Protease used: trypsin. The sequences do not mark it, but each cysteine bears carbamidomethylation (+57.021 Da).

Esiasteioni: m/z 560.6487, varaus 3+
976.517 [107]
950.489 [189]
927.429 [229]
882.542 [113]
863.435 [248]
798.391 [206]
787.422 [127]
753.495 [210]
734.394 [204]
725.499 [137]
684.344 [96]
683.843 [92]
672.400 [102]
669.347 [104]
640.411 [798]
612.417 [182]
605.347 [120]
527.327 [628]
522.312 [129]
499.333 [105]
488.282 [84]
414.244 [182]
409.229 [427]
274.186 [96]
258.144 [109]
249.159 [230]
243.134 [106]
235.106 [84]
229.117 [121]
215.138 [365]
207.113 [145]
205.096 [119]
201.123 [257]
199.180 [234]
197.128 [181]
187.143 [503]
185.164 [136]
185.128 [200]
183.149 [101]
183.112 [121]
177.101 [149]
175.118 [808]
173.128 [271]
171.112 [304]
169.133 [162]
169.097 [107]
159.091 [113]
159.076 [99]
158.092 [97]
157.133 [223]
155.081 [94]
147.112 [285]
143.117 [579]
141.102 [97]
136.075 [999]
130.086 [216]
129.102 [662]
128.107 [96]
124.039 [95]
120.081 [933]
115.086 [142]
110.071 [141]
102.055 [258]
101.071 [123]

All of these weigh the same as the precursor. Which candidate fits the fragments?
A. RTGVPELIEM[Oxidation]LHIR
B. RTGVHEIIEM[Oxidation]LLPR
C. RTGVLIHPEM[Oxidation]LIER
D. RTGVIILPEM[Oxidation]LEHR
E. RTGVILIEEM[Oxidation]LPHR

E, that is, RTGVILIEEM[Oxidation]LPHR. b and y ions matched: 3 for A, 3 for B, 5 for C, 7 for D and 12 for E.

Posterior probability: 0.99
Annotated peaks:
m/z 175.12: y1
m/z 409.23: y3
m/z 522.31: y4
m/z 669.35: y5
m/z 798.39: y6
m/z 927.43: y7
m/z 158.09: b3^2
m/z 414.24: b4
m/z 527.33: b5
m/z 640.41: b6
m/z 753.50: b7
m/z 882.54: b8
m/z 605.35: y5-64
m/z 734.39: y6-64
m/z 863.44: y7-64
m/z 976.52: y8-64
m/z 499.33: a5
m/z 612.42: a6
m/z 725.50: a7
m/z 258.14: TGV internal
m/z 102.06: imm E
m/z 110.07: imm H